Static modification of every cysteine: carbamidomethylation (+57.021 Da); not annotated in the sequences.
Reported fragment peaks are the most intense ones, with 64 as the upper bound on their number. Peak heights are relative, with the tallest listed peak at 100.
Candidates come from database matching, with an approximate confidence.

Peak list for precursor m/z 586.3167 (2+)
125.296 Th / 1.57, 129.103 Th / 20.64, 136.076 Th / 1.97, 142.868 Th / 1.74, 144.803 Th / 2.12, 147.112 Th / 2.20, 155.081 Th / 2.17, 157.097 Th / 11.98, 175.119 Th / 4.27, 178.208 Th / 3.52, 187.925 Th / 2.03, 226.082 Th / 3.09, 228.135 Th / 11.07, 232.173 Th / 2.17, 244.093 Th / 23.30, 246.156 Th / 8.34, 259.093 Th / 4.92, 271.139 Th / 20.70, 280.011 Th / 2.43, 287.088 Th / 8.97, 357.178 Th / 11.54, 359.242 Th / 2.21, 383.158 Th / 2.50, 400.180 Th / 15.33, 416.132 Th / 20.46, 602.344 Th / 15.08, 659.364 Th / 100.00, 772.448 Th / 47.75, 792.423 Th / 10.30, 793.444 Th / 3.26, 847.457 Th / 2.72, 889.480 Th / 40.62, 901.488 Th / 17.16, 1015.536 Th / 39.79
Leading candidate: [+43.0058]-INELGGWLAR, probable
Mods: carbamylation on the N-terminus
Calculated mass: 1170.6146 Da
Precursor error: +3.7 ppm
Bonds covered: 8 of 9
Protein: ATP synthase subunit f, mitochondrial (LOC113492135, A0A7E5VAF1)
Position in protein: 36-45
Observed mass: 1170.619 Da
Labelled peaks: {"a1": 129.10, "b1": 157.10, "y1": 175.12, "int NE-H2O": 226.08, "int LGG": 228.14, "int NE": 244.09, "y2": 246.16, "b2": 271.14, "int NEL": 357.18, "y3": 359.24, "b3-NH3": 383.16, "b3": 400.18, "y5": 602.34, "y6": 659.36, "y7": 772.45, "y8": 901.49, "y9": 1015.54}

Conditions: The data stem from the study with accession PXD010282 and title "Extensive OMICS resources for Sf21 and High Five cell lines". Species in the dataset: Spodoptera frugiperda and Trichoplusia ni. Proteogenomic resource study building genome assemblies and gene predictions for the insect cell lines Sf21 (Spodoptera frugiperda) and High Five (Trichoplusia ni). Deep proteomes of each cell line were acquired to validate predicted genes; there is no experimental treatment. Proteins were proteolysed with trypsin. Where isotope peaks gave a fragment's charge, it was converted to its singly charged m/z.